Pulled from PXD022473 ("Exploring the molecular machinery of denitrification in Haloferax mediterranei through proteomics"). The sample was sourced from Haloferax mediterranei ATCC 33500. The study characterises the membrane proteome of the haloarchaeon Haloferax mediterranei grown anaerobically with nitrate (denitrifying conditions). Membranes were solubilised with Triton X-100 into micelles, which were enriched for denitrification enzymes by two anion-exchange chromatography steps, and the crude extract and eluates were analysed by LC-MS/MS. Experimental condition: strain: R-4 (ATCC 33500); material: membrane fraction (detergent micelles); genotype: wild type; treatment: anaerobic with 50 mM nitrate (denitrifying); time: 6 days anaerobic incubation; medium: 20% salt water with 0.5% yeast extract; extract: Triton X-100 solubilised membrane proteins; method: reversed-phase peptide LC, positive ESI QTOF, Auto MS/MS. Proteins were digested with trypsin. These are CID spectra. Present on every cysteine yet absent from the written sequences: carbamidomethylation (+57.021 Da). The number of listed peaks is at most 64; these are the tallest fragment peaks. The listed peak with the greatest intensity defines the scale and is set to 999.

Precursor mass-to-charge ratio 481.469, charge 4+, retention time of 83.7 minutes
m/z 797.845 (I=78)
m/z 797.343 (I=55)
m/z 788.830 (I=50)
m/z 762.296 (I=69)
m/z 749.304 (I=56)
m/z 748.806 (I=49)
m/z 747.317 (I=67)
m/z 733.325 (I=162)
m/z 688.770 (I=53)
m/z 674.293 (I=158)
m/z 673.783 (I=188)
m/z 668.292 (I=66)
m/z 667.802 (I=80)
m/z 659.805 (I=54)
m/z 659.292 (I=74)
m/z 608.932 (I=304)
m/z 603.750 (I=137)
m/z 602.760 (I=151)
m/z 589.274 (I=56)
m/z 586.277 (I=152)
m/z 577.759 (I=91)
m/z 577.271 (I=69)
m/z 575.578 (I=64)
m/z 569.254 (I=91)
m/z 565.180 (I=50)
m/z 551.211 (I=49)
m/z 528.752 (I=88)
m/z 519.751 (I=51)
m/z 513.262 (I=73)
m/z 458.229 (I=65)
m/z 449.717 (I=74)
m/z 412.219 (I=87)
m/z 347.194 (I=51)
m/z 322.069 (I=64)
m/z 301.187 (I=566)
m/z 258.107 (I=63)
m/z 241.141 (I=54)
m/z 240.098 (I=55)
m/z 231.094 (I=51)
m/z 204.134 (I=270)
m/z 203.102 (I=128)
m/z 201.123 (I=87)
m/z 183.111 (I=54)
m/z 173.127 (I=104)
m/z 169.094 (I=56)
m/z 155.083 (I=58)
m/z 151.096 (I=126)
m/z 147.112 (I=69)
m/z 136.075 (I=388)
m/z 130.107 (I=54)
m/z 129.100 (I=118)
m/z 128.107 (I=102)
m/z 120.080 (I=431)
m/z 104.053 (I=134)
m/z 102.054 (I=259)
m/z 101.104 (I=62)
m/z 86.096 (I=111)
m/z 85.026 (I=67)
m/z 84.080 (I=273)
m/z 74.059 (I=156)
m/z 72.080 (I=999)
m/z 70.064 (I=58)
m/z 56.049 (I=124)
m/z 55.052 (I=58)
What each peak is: {"y1": 147.112, "y1++": 74.059, "y2": 204.134, "y3": 301.187, "y3++": 151.096, "y10++": 586.277, "y11++": 667.802, "y12++": 733.325, "y13++": 797.343, "b2": 201.123, "b4": 458.229, "b5": 589.274, "y4-H2O": 412.219, "y10-H2O++": 577.271, "y10-NH3++": 577.759, "y11-NH3++": 659.292, "y13-NH3++": 788.830, "b2-H2O": 183.111, "a2": 173.127, "int. PG": 155.083, "int. EQ-H2O": 240.098, "int. EQ": 258.107, "immonium P": 70.064, "immonium V": 72.080, "immonium K-NH3": 84.080, "immonium L/I": 86.096, "immonium E": 102.054, "immonium M": 104.053, "immonium F": 120.080, "immonium Y": 136.075, "y13++ 13C": 797.845}
Interpretation: VTEQMYDTLINFEPGK, carrying a calcium ion in place of two protons (+37.947 Da) at an undetermined site
P(correct): 90%
Protein match: ABC transporter substrate-binding protein (oppA, I3R270)
Protein's organism: Haloferax mediterranei